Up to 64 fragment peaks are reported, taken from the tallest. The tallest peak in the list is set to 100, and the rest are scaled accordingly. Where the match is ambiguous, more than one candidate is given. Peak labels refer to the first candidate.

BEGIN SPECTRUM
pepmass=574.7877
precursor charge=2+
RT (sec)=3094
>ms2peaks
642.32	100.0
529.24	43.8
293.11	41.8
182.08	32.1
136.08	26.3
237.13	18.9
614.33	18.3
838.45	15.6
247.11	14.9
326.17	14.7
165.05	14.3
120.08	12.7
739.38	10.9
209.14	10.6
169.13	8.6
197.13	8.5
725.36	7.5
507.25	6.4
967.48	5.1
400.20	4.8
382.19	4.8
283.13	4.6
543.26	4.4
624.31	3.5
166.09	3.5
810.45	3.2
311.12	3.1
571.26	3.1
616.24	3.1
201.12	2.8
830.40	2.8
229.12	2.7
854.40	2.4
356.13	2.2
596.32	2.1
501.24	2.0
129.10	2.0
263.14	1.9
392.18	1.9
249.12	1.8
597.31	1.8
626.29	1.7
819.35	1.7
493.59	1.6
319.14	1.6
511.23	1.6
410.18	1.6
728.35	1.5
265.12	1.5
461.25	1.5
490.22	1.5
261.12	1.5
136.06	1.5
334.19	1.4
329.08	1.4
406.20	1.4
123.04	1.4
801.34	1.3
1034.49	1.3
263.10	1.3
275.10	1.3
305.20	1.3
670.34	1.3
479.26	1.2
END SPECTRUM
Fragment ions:
ion	m/z
y1+	182.08
y2+	311.12
y4+	507.25
b2+	237.13
b3+	400.20
b4+	529.24
b4++	265.12
b5+	642.32
b6+	739.38
b7+	838.45
b8+	967.48
y2-H2O+	293.11
y3-H2O+	392.18
b3-H2O+	382.19
b4-H2O+	511.23
b5-H2O+	624.31
a2+	209.14
a4+	501.24
a5+	614.33
a7+	810.45
int. PV-CO	169.13
int. PV	197.13
int. VE-CO	201.12
int. VE	229.12
int. VY	263.14
int. PVE	326.17
int. YEI	406.20
Y immonium	136.08
What it could be: {"HVYEIPVEY": "almost certain, 99%"}
Modifications: none
Molecular formula: C55H77N11O16
Calculated monoisotopic mass: 1147.5550 Da
Intensity explained: 78%
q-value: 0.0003
Source protein: Pyroglutamyl-peptidase 1 (PGPEP1, Q9NXJ5)
Location: 43-51
Species: Homo sapiens
Precursor neutral mass: 1147.561 Da
Order taken from the database: H1-V2

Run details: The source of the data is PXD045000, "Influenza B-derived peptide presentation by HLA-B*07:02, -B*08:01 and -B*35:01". Source species: Homo sapiens. Sample details: strain: C1R.B*35:01; material: B-lymphoblastoid cells; genotype: transfected with HLA-B*35:01; treatment: uninfected; extract: HLA class I peptides immunopurified with W6/32 antibody; fraction: pool 1. Measurement was carried out with no protease digestion. Note that the instrument was Q Exactive.